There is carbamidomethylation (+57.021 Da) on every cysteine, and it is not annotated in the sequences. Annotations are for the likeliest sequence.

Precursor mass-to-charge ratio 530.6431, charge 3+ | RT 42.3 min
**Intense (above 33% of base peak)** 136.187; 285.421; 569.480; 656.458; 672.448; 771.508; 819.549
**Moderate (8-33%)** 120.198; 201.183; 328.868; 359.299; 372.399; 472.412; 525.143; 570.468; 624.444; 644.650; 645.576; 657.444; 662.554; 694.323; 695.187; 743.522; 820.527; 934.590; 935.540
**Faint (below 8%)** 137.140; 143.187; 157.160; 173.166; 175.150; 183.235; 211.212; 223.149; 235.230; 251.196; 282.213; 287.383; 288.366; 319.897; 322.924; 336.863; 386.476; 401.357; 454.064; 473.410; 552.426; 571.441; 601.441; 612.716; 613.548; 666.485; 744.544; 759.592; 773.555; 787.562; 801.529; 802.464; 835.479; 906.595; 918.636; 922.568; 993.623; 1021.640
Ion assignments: nothing assigned
Interpretation: FPRTVAVYSPLALR
Assignment confidence: 60%
Close rivals: something else (40%)
Neutral mass: 1588.907 Da

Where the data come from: Fragmentation = HCD. The sample consists of synthetic peptides.